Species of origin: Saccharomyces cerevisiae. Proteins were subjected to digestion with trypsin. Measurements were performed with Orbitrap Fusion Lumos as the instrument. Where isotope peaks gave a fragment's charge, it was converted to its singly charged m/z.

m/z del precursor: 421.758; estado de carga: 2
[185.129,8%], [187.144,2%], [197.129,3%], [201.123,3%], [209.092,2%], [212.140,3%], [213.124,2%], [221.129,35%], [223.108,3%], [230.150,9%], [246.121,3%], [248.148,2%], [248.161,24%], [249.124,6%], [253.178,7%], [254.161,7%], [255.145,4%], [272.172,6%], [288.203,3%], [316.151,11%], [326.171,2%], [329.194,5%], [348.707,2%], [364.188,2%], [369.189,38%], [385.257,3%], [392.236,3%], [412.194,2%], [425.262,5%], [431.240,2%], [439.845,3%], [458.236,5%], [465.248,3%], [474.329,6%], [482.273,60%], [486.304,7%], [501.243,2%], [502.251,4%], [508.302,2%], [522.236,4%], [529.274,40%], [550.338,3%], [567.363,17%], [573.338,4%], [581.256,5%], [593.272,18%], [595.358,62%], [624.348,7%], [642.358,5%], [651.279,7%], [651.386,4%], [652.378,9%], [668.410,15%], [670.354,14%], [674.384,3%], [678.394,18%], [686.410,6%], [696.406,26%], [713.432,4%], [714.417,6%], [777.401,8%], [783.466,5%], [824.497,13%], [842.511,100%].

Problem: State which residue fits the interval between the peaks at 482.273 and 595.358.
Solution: Difference 113.085, in line with leucine or isoleucine (L/I) (residue mass 113.084).

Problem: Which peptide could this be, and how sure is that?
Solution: RPDLLTK
Confidence in the match: very strong, 99%

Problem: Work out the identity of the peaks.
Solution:
842.511  prec
595.358  b5
482.273  b4
369.189  b3
696.406  b6
248.161  y2
678.394  b6-H2O
567.363  a5
668.410  a6
230.150  y2-H2O
254.161  b2
474.329  y4
686.410  y6
465.248  b4-NH3
326.171  internal PDL
348.707  b6²⁺

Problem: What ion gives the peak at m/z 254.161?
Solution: m/z 254.161: b2, the first 2 residues (RP), charge 1+.